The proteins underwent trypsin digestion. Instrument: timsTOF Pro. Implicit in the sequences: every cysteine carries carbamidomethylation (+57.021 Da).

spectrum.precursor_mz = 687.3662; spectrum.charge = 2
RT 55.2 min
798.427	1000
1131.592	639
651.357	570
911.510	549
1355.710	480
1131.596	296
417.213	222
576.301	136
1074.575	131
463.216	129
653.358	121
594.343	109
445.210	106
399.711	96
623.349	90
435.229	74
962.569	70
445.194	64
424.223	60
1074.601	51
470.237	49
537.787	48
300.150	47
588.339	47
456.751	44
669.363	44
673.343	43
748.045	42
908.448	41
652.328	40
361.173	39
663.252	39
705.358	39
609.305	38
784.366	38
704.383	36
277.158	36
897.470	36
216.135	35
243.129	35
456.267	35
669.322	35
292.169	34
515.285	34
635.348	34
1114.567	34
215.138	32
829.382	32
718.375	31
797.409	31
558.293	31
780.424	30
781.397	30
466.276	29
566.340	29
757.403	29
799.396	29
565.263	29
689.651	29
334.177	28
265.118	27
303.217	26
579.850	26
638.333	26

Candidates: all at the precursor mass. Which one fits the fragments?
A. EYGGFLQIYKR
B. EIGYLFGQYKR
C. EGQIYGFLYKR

B

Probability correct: 0.99
Ions assigned: a2 at 215.14 | b3 at 300.15 | y2 at 303.22 | internal IGY at 334.18 | y6++ at 399.71 | internal YLF at 424.22 | b4-H2O at 445.21 | y7++ at 456.27 | b4 at 463.22 | y3 at 466.28 | y8++ at 537.79 | b5-H2O at 558.29 | b5 at 576.30 | y4 at 594.34 | y5 at 651.36 | b6-H2O at 705.36 | y6-NH3 at 781.40 | y6 at 798.43 | b8 at 908.45 | y7 at 911.51 | y8 at 1074.58 | y9-NH3 at 1114.57 | y9 at 1131.60